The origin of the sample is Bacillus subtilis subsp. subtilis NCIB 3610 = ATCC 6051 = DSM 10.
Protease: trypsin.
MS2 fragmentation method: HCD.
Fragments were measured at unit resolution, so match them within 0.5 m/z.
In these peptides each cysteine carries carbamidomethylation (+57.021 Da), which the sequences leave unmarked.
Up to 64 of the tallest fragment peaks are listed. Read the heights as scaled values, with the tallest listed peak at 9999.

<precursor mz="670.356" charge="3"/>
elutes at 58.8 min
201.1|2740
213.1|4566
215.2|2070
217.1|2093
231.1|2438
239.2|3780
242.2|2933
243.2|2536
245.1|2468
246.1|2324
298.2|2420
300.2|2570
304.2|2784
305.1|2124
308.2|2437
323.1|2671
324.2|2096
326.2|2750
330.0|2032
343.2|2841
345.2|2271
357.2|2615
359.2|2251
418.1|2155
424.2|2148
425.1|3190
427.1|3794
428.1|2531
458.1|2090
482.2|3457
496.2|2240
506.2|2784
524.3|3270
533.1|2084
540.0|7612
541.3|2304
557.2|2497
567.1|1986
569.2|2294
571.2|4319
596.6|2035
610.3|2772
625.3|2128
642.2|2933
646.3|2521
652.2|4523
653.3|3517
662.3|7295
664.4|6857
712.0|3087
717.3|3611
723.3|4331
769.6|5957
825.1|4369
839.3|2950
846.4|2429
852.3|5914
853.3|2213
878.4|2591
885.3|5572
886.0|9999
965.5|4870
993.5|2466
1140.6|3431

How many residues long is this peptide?
It contains 17 residues.

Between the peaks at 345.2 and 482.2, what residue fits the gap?
The step is 137.0; histidine (H) has residue mass 137.1 and matches it.

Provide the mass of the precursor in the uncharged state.
By the relation M = (m/z − 1.00728) × 3, M is 2008.046 Da.

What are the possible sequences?
  ETLQDVMNLLELQHAVR - 99%

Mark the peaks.
540.0	y9^2+
662.3	y11^2+
664.4	precursor-18^3+
769.6	y13^2+
852.3	y7
965.5	y8
723.3	y6
482.2	y4
712.0	y12^2+
610.3	y5
231.1	b2
569.2	b5-18
345.2	y3
853.3	y7 M+1
596.6	y10^2+